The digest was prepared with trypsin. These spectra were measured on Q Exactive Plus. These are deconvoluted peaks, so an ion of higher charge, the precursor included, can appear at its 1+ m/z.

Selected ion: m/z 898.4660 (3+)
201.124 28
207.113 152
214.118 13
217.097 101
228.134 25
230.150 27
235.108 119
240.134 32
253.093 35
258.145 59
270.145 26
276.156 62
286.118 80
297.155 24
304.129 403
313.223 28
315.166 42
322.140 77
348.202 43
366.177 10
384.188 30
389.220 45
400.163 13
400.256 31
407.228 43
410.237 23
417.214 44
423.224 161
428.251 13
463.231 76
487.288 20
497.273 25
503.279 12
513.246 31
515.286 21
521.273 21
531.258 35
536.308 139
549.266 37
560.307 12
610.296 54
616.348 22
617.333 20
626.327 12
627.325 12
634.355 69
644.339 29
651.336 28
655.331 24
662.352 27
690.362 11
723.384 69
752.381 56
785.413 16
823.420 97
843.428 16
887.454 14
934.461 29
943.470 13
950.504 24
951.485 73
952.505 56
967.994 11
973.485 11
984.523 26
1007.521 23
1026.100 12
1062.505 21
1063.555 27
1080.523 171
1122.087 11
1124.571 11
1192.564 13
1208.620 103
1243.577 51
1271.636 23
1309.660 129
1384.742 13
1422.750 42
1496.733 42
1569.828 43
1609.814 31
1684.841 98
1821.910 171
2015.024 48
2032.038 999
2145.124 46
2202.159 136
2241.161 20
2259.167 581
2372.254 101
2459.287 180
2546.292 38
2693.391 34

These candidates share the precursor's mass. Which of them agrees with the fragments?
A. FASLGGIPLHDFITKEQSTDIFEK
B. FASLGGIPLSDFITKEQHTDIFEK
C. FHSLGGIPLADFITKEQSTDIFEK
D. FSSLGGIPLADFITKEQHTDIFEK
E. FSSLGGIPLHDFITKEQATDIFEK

Pick E, FSSLGGIPLHDFITKEQATDIFEK. The b and y ion matches total 7 for A, 6 for B, 7 for C, 18 for D and 30 for E.

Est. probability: 0.99
Ions assigned:
- y17+, 2032.038
- y20+, 2259.167
- b3-H2O+, 304.129
- y22+, 2459.287
- y9+, 1080.523
- y15+, 1821.910
- y3+, 423.224
- a2+, 207.113
- y4+, 536.308
- y19+, 2202.159
- y11+, 1309.660
- b2+, 235.108
- y10+, 1208.620
- y21+, 2372.254
- b2-H2O+, 217.097
- y14+, 1684.841
- y7+, 823.420
- b3+, 322.140
- int. PLHD, 463.231
- y8+, 951.485
- a7+, 634.355
- int. PLHDFI, 723.384
- y2+, 276.156
- y2-H2O+, 258.145
- y6+, 752.381
- int. PLHDF, 610.296
- y17-NH3+, 2015.024
- y18+, 2145.124
- b4-H2O+, 417.214
- int. PLH, 348.202
- y13+, 1569.828
- y12+, 1422.750
- int. SLGG, 315.166
- y23+, 2546.292
- b6+, 549.266
- int. HD, 253.093
- b6-H2O+, 531.258
- precursor+, 2693.391
- int. LHDF, 513.246
- y8-NH3+, 934.461
- b7-H2O+, 644.339
- y5+, 651.336
- int. SL, 201.124
- int. TK, 230.150
- b7+, 662.352
- int. LGG, 228.134
- y11++, 655.331
- b12+, 1271.636
- y17-H2O++, 1007.521
- y9-H2O+, 1062.505
- a6+, 521.273
- y20-H2O+, 2241.161
- y13++, 785.413
- int. HDF, 400.163
- b12-H2O++, 627.325
- b11+, 1124.571
- y16++, 967.994
- int. LHD, 366.177